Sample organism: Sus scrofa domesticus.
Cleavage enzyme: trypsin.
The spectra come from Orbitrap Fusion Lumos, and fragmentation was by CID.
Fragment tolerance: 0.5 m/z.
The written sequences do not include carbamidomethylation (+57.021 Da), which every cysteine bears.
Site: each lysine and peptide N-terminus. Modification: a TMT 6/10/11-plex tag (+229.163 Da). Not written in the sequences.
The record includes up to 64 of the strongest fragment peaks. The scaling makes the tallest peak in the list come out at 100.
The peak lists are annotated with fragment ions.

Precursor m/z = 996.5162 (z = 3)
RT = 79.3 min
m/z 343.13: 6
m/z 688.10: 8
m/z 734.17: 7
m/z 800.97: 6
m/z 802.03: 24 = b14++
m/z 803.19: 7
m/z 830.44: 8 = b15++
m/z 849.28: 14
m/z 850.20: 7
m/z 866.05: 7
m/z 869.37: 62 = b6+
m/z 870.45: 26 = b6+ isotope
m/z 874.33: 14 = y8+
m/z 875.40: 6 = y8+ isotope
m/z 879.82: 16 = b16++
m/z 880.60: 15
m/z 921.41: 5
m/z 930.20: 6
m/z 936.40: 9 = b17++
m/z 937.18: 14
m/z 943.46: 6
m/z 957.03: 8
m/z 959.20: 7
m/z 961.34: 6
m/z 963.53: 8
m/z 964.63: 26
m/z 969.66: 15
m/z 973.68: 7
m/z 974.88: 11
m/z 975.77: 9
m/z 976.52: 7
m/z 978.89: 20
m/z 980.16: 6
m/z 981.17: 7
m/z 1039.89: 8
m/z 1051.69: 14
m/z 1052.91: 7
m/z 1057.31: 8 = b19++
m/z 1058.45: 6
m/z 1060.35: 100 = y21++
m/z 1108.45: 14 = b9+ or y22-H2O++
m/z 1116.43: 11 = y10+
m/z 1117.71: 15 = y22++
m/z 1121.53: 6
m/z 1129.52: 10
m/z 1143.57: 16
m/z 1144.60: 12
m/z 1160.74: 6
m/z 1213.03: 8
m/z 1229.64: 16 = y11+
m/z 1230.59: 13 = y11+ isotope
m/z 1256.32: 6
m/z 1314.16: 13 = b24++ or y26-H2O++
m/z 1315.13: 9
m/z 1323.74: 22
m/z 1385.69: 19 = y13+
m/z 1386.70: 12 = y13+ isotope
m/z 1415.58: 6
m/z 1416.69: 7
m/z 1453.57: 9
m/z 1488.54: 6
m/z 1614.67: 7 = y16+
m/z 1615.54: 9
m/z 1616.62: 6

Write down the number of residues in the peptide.
27 amino acid residues.

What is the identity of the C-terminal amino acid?
Arginine, written R.

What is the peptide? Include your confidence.
LPGAWDPAAHQGGDGVLLEGELVDVSR
Confidence in the match: 99%

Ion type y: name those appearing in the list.
y8, y10, y11, y13, y16, y21 and y22.

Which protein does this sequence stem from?
Arpin (A0A4X1U1H5), residues 20 to 46.